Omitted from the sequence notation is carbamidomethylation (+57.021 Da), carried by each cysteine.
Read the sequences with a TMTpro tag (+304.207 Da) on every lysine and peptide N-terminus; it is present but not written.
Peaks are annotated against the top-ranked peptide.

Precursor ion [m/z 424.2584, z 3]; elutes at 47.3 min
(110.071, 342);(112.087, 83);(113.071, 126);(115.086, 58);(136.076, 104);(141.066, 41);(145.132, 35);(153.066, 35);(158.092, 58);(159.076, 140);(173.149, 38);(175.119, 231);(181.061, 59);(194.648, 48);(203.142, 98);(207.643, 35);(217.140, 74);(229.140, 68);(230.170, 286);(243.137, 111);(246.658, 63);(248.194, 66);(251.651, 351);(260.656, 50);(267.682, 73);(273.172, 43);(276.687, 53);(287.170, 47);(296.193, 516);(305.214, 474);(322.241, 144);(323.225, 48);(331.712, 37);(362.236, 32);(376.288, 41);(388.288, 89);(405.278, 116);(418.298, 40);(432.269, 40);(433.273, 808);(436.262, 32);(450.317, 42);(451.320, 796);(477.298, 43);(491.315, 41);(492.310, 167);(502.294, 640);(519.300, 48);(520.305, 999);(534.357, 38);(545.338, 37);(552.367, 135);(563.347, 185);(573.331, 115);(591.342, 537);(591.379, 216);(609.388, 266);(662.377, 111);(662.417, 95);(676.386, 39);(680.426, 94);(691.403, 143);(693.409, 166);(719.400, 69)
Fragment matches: {"451.320": "y1", "552.367": "y2", "276.687": "y2 2+", "609.388": "y3", "680.426": "y4", "433.273": "b1", "520.305": "b2", "591.342": "b3", "662.377": "b4", "719.400": "b5", "534.357": "y2-H2O", "267.682": "y2-H2O 2+", "591.379": "y3-H2O", "296.193": "y3-H2O 2+", "662.417": "y4-H2O", "331.712": "y4-H2O 2+", "502.294": "b2-H2O", "573.331": "b3-H2O", "405.278": "a1", "492.310": "a2", "563.347": "a3", "691.403": "a5", "141.066": "internal SA-H2O", "159.076": "internal SA", "305.214": "intact tag"}
Possible peptides:
1. QSAAGTK, probability 99%
Modifications: only the fixed ones
Formula: C42[13C]14H97N11[15N]4O17
Theoretical neutral mass: 1269.7538 Da
Precursor error: -0.3 ppm
From protein: ATP-dependent 6-phosphofructokinase, muscle type (PFKM, P08237)
Residues: 558-564

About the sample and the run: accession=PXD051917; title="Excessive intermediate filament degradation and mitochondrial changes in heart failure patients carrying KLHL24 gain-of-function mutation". The origin of the sample is Homo sapiens. Digestion was done with trypsin. The instrument in this experiment was Orbitrap Exploris 480; ions were fragmented by HCD.